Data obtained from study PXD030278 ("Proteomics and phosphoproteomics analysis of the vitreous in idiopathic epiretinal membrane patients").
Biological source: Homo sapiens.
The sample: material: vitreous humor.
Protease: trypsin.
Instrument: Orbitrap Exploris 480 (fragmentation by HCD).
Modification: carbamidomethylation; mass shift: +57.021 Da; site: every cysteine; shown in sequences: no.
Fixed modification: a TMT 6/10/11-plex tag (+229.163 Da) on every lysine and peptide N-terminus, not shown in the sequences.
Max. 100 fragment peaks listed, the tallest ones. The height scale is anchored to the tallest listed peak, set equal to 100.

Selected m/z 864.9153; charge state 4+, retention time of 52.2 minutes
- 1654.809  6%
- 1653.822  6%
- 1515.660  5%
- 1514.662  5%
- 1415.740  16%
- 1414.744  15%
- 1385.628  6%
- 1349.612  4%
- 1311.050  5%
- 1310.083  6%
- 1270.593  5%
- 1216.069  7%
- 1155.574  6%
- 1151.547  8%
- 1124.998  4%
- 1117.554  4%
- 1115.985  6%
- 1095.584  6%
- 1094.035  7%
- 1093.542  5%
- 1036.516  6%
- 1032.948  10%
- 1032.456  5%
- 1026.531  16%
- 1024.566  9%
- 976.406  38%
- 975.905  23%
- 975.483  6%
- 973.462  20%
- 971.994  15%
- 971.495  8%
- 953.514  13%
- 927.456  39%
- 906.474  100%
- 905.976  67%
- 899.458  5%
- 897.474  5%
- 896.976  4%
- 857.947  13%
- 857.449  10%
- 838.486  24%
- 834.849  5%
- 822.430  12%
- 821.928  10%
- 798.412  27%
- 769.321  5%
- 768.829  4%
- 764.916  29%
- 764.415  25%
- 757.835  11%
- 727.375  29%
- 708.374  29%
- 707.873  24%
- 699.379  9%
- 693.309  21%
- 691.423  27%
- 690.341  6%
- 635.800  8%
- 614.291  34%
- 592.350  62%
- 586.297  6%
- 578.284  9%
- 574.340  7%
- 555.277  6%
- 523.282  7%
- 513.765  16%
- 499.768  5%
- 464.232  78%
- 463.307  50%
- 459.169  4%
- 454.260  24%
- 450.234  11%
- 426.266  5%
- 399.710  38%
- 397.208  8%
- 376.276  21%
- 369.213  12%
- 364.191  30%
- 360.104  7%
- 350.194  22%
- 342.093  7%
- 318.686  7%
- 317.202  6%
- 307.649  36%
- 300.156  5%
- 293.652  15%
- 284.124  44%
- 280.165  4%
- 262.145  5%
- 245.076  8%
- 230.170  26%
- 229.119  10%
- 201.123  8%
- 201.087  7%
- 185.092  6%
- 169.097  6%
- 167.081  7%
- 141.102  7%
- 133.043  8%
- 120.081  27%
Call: SHCIAEVENDEMPADLPSLAADFVESK with an aluminium ion in place of three protons (+23.958 Da) (unlocalised), probability 0.90
Protein: Albumin (ALB, P02768)
Residues: 311-337
Species: Homo sapiens
Measured neutral mass: 3455.632 Da
Fragment annotation: Imm-F = 120.081; Imm-C(cam) = 133.043; internal-PA-CO = 141.102; internal-PS-H2O = 167.081; internal-PA = 169.097; internal-PS = 185.092; internal-AE = 201.087; internal-SL = 201.123; internal-EV = 229.119; intact tag = 230.170; internal-PAD = 284.124; internal-AEV = 300.156; b3++ = 307.649; b1 = 317.202; b4++ = 364.191; internal-PSLA = 369.213; y1 = 376.276; internal-PADL = 397.208; b5++ = 399.710; a2 = 426.266; b2 = 454.260; y2 = 463.307; b6++ = 464.232; b7++ = 513.765; internal-PSLAAD = 555.277; y3-H2O = 574.340; b8++ = 578.284; a3 = 586.297; y3 = 592.350; b3 = 614.291; y4 = 691.423; a4 = 699.379; b4 = 727.375; b11++ = 769.321; b5 = 798.412; b12++ = 834.849; y5 = 838.486; a6 = 899.458; b6 = 927.456; y6 = 953.514; b15++ = 976.406; b7 = 1026.531; b16++ = 1032.948; y8 = 1095.584; b18-H2O++ = 1115.985; y19++ = 1151.547; b8 = 1155.574; y20++ = 1216.069; b22++ = 1310.083